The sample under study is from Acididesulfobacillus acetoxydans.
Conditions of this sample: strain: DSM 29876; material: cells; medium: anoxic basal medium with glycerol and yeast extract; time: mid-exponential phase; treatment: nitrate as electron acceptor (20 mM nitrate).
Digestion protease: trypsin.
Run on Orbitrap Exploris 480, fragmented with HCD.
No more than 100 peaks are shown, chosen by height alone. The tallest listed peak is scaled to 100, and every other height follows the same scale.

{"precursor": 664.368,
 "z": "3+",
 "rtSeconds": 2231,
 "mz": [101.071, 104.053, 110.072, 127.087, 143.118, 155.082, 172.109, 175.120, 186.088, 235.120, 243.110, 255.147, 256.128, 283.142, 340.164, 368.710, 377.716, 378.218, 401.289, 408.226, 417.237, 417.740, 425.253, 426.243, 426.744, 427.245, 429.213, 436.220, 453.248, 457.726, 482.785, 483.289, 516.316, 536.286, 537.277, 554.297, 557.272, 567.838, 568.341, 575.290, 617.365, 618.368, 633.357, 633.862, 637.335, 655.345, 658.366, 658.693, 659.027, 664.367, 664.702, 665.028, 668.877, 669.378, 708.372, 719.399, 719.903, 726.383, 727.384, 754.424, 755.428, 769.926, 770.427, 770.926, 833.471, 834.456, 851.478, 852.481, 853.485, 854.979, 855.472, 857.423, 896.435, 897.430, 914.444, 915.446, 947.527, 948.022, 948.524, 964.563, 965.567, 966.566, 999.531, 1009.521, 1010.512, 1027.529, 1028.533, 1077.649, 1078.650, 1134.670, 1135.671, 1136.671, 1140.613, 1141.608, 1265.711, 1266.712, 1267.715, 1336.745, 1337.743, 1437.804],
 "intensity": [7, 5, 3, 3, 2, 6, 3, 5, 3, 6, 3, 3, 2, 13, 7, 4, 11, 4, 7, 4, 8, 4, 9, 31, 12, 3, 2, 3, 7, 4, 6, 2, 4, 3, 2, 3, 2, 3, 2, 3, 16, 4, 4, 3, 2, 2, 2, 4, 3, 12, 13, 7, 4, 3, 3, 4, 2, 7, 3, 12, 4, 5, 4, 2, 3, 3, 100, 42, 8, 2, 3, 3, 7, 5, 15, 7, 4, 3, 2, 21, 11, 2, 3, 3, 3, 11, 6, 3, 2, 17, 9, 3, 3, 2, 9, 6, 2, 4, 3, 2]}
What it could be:
1. PGQGLTTAMGILPHTDLIR - 99%
Elemental formula: C87H147N25O26S
Theoretical neutral mass: 1990.0670 Da
Share of listed intensity explained: 95%
Bond coverage: 17 of 18
Source protein: Uroporphyrinogen decarboxylase (URO-D) (DEACI_2562, A0A8S0X5Z3)
Location: 6-24
Residues the ladder does not order: none
Annotation:
* 175.120 = y(1)
* 401.289 = y(3)
* 516.316 = y(4)
* 617.365 = y(5)
* 754.424 = y(6)
* 377.716 = y(6)++
* 851.478 = y(7)
* 426.243 = y(7)++
* 964.563 = y(8)
* 482.785 = y(8)++
* 1077.649 = y(9)
* 1134.670 = y(10)
* 567.838 = y(10)++
* 1265.711 = y(11)
* 633.357 = y(11)++
* 1336.745 = y(12)
* 668.877 = y(12)++
* 1437.804 = y(13)
* 719.399 = y(13)++
* 769.926 = y(14)++
* 854.979 = y(16)++
* 947.527 = y(18)++
* 155.082 = b(2)
* 283.142 = b(3)
* 340.164 = b(4)
* 453.248 = b(5)
* 554.297 = b(6)
* 655.345 = b(7)
* 726.383 = b(8)
* 857.423 = b(9)
* 914.444 = b(10)
* 1027.529 = b(11)
* 1140.613 = b(12)
* 368.710 = y(6)-H2O++
* 833.471 = y(7)-H2O
* 834.456 = y(7)-NH3
* 417.237 = y(7)-H2O++
* 436.220 = b(5)-NH3
* 536.286 = b(6)-H2O
* 637.335 = b(7)-H2O
* 708.372 = b(8)-H2O
* 896.435 = b(10)-H2O
* 1009.521 = b(11)-H2O
* 1010.512 = b(11)-NH3
* 127.087 = a(2)
* 255.147 = a(3)
* 425.253 = a(5)
* 999.531 = a(11)
* 658.366 = parent-H2O+++
* 658.693 = parent-NH3+++
* 664.367 = parent+++
* 186.088 = int. GQ
* 235.120 = int. PH
* 243.110 = int. GQG
* 101.071 = imm(Q)
* 104.053 = imm(M)
* 110.072 = imm(H)
* 378.218 = y(6)++ M+1
* 417.740 = y(7)-H2O++ M+1
* 426.744 = y(7)++ M+1
* 427.245 = y(7)++ M+2
* 483.289 = y(8)++ M+1
* 568.341 = y(10)++ M+1
* 618.368 = y(5) M+1
* 633.862 = y(11)++ M+1
* 659.027 = parent-NH3+++ M+1
* 664.702 = parent+++ M+1
* 669.378 = y(12)++ M+1
* 719.903 = y(13)++ M+1
* 727.384 = b(8) M+1
* 755.428 = y(6) M+1
* 770.427 = y(14)++ M+1
* 770.926 = y(14)++ M+2
* 852.481 = y(7) M+1
* 853.485 = y(7) M+2
* 897.430 = b(10)-H2O M+1
* 915.446 = b(10) M+1
* 948.022 = y(18)++ M+1
* 948.524 = y(18)++ M+2
* 965.567 = y(8) M+1
* 966.566 = y(8) M+2
* 1028.533 = b(11) M+1
* 1078.650 = y(9) M+1
* 1135.671 = y(10) M+1
* 1136.671 = y(10) M+2
* 1141.608 = b(12) M+1
* 1266.712 = y(11) M+1
* 1267.715 = y(11) M+2
* 1337.743 = y(12) M+1